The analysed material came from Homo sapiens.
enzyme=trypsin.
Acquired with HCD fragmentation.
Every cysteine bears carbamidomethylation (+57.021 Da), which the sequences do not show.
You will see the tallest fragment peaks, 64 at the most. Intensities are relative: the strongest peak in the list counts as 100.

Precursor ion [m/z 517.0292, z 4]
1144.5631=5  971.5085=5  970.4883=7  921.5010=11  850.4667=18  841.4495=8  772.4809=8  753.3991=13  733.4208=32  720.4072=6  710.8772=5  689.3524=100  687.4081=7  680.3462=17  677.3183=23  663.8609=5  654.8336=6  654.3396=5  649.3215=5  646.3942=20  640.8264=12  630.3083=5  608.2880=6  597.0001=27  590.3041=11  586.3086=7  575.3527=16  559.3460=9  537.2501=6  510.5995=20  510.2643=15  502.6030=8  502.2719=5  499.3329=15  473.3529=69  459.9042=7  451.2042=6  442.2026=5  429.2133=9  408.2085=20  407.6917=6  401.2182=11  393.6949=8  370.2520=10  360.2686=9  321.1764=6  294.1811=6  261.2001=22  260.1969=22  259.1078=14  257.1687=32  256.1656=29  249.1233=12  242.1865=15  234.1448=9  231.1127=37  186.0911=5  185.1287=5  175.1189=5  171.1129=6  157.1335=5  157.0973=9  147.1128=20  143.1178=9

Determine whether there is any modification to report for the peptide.
No, none.

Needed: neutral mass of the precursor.
Neutral mass: 2064.088 Da; formula: (m/z − 1.00728) × 4.

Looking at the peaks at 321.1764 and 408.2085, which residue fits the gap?
The residue matching the gap of 87.0321 is serine (S), residue mass 87.0320.

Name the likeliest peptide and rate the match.
EFGLLKPTSARSGLAESSSK
Chance of being right: 99%

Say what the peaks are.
[(147.1128, "y(1)"), (234.1448, "y(2)"), (321.1764, "y(3)"), (408.2085, "y(4)"), (537.2501, "y(5)"), (608.2880, "y(6)"), (590.3041, "y(12)²⁺"), (640.8264, "y(13)²⁺"), (689.3524, "y(14)²⁺"), (459.9042, "y(14)³⁺"), (753.3991, "y(15)²⁺"), (502.6030, "y(15)³⁺"), (597.0001, "y(18)³⁺"), (680.3462, "y(14)-H2O²⁺"), (259.1078, "b(2)-H2O"), (429.2133, "b(4)-H2O"), (663.8609, "b(13)-H2O²⁺"), (720.4072, "b(14)-H2O²⁺"), (249.1233, "a(2)")]

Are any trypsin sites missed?
Missed after R11; count 1.

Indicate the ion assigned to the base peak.
What appears at m/z 689.3524 is y(14)²⁺, namely the last 14 residues (PTSARSGLAESSSK), charge 2+.